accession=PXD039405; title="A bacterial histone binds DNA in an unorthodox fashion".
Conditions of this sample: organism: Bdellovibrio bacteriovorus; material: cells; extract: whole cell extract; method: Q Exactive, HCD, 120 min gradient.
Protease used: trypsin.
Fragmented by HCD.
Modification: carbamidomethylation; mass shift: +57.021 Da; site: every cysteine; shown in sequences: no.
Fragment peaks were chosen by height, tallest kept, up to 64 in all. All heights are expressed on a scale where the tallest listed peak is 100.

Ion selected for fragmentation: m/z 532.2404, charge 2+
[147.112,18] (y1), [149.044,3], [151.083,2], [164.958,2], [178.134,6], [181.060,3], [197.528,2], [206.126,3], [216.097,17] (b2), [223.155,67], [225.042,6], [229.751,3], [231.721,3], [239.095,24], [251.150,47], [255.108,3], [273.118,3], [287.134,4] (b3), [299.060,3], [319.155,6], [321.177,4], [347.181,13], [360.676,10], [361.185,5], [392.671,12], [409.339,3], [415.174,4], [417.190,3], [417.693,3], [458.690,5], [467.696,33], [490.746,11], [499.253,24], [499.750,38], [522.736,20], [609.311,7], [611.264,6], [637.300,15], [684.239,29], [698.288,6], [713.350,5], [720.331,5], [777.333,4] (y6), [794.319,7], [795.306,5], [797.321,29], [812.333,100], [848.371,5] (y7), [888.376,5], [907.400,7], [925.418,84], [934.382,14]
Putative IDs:
#1 SQAPQEEM(+15.99)K	90%
Calculated monoisotopic mass: 1062.4652 Da
Precursor error: +1.0 ppm
Matched intensity: 6%
Bonds covered: 3 of 8